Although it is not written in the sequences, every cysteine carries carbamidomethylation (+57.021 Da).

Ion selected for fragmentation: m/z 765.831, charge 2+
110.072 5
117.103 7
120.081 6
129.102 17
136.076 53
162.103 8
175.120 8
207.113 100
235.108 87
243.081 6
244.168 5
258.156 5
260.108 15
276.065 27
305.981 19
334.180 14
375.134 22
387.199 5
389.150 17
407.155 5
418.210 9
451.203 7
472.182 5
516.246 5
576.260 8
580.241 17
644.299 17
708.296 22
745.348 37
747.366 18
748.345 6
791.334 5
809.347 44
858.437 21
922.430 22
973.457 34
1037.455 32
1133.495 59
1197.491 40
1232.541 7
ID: AYVCDLTQEEM(ox)R
Conf.: high, 99%
Other candidates: nothing close
Mods: oxidation on M11
Formula: C62H99N17O24S2
Observed mass: 1529.647 Da
Order not shown by the fragments: A1-Y2, E10-M11
Explained peaks: immonium Y 136.076, y(1) 175.120, a(2) 207.113, b(2) 235.108, y(2)-CH4SO 258.156, int. VC 260.108, int. CD 276.065, b(3) 334.180, int. VCD 375.134, y(3)-CH4SO 387.199, int. CDL 389.150, y(3) 451.203, y(4)-CH4SO 516.246, y(4) 580.241, y(5)-CH4SO 644.299, y(5) 708.296, y(6)-CH4SO 745.348, y(6)-H2O 791.334, y(6) 809.347, y(7)-CH4SO 858.437, y(7) 922.430, y(8)-CH4SO 973.457, y(8) 1037.455, y(9)-CH4SO 1133.495, y(9) 1197.491

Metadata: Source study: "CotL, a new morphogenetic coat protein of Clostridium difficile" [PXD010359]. The sample was sourced from Clostridioides difficile 630. Spore protein pellets in 8 M urea/100 mM NH4HCO3, sonicated, reduced (TCEP), alkylated (iodoacetamide), digested with Lys-C then trypsin, C18 desalted; nLC-1000 coupled to Q Exactive HF, DDA. Cleaved with trypsin. These are HCD spectra acquired on Q Exactive HF.